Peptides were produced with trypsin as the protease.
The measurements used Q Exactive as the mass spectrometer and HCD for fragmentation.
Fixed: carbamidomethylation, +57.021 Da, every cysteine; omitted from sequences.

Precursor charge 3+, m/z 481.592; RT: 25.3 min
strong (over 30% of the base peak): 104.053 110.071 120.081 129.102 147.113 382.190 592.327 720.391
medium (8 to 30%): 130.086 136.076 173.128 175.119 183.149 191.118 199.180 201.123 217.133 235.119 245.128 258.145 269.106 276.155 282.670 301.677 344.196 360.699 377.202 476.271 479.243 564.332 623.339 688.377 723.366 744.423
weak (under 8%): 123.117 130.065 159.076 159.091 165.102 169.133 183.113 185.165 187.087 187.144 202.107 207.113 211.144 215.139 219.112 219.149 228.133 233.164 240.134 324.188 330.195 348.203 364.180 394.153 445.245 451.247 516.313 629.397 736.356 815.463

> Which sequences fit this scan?
LMHPIMPFVTEK
P(correct): 99%

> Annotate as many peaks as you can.
- 120.081: immonium F
- 382.190: b(3)
- 110.071: immonium H
- 104.053: immonium M
- 592.327: b(5)
- 147.113: y(1)
- 129.102: y(1)-H2O
- 720.391: y(6)
- 377.202: y(3)
- 245.128: b(2)
- 217.133: a(2)
- 476.271: y(4)
- 360.699: y(6)^2
- 130.086: y(1)-NH3
- 623.339: y(5)
- 183.149: int(PI-CO)
- 201.123: int(VT)
- 723.366: b(6)
- 344.196: int(PFV)
- 258.145: y(2)-H2O
- 235.119: int(HP)
- 269.106: int(MH)
- 479.243: b(4)
- 173.128: int(VT-CO)
- 564.332: a(5)
- 276.155: y(2)
- 211.144: int(PI)
- 451.247: a(4)
- 364.180: b(3)-H2O
- 183.113: int(VT-H2O)
- 348.203: int(HPI)
- 445.245: int(PFVT)

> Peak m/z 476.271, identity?
m/z 476.271 is labelled y(4), which refers to the last 4 residues (VTEK), charge 1+.